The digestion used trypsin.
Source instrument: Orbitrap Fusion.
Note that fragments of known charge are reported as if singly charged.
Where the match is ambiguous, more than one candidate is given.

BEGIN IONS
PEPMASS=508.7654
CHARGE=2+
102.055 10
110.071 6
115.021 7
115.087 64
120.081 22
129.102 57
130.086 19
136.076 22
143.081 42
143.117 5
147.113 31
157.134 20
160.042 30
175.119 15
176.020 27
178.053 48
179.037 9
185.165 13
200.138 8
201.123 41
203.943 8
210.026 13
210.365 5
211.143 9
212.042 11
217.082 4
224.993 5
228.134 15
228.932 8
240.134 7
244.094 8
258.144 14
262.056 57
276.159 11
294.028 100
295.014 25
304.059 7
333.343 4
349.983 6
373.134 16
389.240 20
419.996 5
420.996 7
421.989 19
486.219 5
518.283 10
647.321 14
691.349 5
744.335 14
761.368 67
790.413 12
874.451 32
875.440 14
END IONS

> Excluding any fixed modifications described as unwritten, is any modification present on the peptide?
None to report.

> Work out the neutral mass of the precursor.
By the relation M = (m/z − 1.00728) × 2, M is 1015.516 Da.

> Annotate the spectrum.
* 147.113 = y_1+ +K
* 276.159 = y_2+ +E
* 389.240 = y_3+ +L
* 518.283 = y_4+ +E
* 647.321 = y_5+ +E
* 761.368 = y_6+ +N
* 874.451 = y_7+ +L
* 143.081 = b_2+ +AA
* 129.102 = y_1-H2O+
* 130.086 = y_1-NH3+
* 258.144 = y_2-H2O+
* 744.335 = y_6-NH3+
* 115.087 = a_2+
* 373.134 = internal NEE
* 486.219 = internal LNEE
* 102.055 = Imm-E

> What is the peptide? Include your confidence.
AALNEELEK
Conf.: very strong

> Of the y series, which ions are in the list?
y1, y2, y3, y4, y5, y6 and y7.

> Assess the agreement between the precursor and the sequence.
Theoretical m/z = 508.7666, thus error = -2.3 ppm.

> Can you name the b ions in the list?
b2.

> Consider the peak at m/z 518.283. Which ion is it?
At m/z 518.283: y_4+, corresponding to the last 4 residues (ELEK), charge 1+.